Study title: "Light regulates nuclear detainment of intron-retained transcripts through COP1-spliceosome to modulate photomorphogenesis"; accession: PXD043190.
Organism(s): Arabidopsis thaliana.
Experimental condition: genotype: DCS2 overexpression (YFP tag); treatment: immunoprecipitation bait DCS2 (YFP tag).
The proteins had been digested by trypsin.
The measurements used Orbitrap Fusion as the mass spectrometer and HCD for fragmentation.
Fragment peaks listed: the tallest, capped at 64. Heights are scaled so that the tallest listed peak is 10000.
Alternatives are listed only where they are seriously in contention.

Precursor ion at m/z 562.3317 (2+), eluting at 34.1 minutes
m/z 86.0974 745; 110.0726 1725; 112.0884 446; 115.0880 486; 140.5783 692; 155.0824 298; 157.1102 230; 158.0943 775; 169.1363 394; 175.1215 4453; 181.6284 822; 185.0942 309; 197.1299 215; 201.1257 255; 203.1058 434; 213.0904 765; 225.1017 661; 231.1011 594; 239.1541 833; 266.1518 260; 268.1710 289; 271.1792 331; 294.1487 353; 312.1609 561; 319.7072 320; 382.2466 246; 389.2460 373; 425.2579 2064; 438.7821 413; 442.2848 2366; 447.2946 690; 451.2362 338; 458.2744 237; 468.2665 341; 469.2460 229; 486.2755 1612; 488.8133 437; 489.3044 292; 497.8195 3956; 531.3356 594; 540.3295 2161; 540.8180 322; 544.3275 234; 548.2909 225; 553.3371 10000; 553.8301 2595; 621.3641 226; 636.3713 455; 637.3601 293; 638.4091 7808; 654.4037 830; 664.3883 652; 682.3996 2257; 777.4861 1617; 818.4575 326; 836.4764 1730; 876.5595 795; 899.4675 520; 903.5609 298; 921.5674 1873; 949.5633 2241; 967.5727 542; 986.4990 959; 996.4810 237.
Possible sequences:
1. ETVRPVPGLR, 0.99
Modified residues: none | Chemical formula: C49H86N16O14 | Error: -1.9 ppm | Share of listed intensity explained: 80% | Cleavages seen: 7 of 9 | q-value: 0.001
Ions assigned: precursor-H2O^2+ (553.3371) | y(6) (638.4091) | y(1) (175.1215) | y(9)^2+ (497.8195) | precursor-NH3^2+ (553.8301) | y(4) (442.2848) | b(6) (682.3996) | b(9) (949.5633) | y(4)-NH3 (425.2579) | a(9) (921.5674) | b(8) (836.4764) | y(7)-NH3 (777.4861) | b(4) (486.2755) | a(6) (654.4037) | y(8)-NH3 (876.5595) | y(1)-NH3 (158.0943) | b(2)-H2O (213.0904) | imm. L/I (86.0974) | y(8)^2+ (447.2946) | b(6)-H2O (664.3883) | b(2) (231.1011) | b(3)-H2O (312.1609) | imm. R-NH3 (112.0884) | y(9)-H2O^2+ (488.8133) | a(2) (203.1058) | y(8)-NH3^2+ (438.7821) | PV-CO internal (169.1363) | y(7)-NH3^2+ (389.2460) | b(4)-H2O (468.2665) | y(5)^2+ (271.1792) | b(8)-H2O (818.4575) | y(6)^2+ (319.7072) | PG internal (155.0824) | y(9)-NH3^2+ (489.3044) | PGL internal (268.1710) | TV internal (201.1257) | y(1)-H2O (157.1102) | b(4)-NH3 (469.2460) | PV internal (197.1299)